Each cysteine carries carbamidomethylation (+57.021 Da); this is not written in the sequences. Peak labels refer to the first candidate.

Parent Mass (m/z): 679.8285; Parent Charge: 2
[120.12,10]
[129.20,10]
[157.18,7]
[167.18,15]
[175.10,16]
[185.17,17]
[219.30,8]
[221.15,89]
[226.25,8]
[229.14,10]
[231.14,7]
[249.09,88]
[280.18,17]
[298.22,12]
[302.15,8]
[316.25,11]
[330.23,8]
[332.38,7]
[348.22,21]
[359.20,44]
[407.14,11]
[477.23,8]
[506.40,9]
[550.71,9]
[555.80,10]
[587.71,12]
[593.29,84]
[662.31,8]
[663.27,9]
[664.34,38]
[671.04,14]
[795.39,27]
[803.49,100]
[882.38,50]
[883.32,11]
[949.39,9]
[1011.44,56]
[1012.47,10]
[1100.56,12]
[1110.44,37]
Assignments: 175.10 y1; 359.20 y3; 593.29 y5; 664.34 y6; 795.39 y7; 882.38 y8; 1011.44 y9; 506.40 y9(2+); 1110.44 y10; 555.80 y10(2+); 249.09 b2; 348.22 b3; 477.23 b4; 157.18 y1-H2O; 231.14 b2-H2O; 330.23 b3-H2O; 221.15 a2; 671.04 prec-H2O(2+); 120.12 imm F; 883.32 y8 M+1; 1012.47 y9 M+1
Top hit: TFVESMAPHPSR
Estimated confidence: firm
Modifications: none; Molecular formula: C59H91N17O18S; Monoisotopic mass: 1357.6449 Da; Bond coverage: 8 of 11; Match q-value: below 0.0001; Source protein: Putative DNA-directed RNA polymerase beta subunit 4 (SPN3US_0240, G5DEY3); Position in protein: 464-475

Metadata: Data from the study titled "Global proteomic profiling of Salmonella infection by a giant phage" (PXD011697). Organism of origin: Salmonella phage SPN3US. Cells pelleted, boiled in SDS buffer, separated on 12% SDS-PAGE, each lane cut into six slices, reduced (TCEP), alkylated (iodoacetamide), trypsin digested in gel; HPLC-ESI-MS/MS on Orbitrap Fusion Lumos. Recorded for this sample: material: cells; medium: M9CA medium with glucose. The digestion used trypsin. Instrument = Orbitrap Fusion Lumos. Fragment m/z values are accurate only to about 0.5.